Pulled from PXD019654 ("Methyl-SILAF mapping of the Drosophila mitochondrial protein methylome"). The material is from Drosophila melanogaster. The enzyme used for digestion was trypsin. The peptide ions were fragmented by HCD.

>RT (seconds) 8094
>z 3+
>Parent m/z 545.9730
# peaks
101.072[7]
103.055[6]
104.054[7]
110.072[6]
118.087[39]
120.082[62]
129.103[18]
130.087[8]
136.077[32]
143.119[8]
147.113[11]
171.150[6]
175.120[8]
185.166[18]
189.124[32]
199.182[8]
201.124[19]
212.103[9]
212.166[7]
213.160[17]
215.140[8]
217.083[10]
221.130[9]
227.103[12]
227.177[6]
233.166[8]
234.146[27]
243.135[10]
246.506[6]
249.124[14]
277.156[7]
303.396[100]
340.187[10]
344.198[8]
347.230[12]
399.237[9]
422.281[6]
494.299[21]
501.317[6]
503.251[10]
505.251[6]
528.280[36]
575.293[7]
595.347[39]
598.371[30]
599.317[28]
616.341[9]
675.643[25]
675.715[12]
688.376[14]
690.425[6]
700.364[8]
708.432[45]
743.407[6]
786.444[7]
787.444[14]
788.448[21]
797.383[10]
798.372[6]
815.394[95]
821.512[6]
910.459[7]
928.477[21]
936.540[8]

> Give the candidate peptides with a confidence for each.
* RIEEATDILTFLSK (99%)

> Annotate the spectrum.
ion	m/z
y_1+	147.11
y_2+	234.15
y_3+	347.23
y_4+	494.30
y_5+	595.35
y_6+	708.43
y_7+	821.51
y_8+	936.54
b_3+	399.24
b_4+	528.28
b_5+	599.32
b_6+	700.36
b_7+	815.39
b_8+	928.48
y_1-H2O+	129.10
y_1-NH3+	130.09
y_6-H2O+	690.43
b_7-H2O+	797.38
b_7-NH3+	798.37
b_8-H2O+	910.46
internal IL-CO	199.18
internal LS	201.12
internal LT	215.14
internal TD	217.08
internal TF-CO	221.13
internal IL	227.18
internal IE	243.14
internal TF	249.12
immonium F	120.08

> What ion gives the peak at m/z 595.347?
The peak at m/z 595.347 is the ion y_5+, which here means the last 5 residues (TFLSK), charge 1+.